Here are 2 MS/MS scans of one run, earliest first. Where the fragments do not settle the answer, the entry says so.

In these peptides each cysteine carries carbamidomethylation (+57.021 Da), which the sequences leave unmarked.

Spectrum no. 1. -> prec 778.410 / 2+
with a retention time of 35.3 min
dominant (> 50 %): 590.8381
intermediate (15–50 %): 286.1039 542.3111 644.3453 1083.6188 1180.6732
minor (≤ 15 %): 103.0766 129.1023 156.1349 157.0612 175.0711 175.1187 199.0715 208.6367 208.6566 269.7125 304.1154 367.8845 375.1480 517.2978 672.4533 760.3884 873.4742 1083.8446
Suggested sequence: unidentified

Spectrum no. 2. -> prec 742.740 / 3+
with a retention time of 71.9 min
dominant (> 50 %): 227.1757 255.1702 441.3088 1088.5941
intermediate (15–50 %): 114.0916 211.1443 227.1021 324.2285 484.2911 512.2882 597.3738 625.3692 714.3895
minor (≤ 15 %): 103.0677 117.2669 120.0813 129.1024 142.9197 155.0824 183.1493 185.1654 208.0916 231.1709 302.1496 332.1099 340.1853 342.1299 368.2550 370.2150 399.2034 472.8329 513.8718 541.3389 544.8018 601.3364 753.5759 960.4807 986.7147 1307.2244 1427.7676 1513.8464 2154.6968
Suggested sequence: unidentified

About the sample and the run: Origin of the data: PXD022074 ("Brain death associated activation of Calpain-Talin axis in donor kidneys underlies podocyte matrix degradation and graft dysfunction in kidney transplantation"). Species sampled: Homo sapiens. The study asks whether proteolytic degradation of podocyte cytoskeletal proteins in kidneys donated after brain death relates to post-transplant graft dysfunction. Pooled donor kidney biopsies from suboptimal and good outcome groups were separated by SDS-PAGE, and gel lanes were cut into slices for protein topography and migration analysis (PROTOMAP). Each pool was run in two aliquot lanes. Recorded for this sample: run type: fraction series; material: kidney cortex biopsy, pooled; fraction: gel slice 11. Protease used: trypsin. Acquired on Q Exactive HF.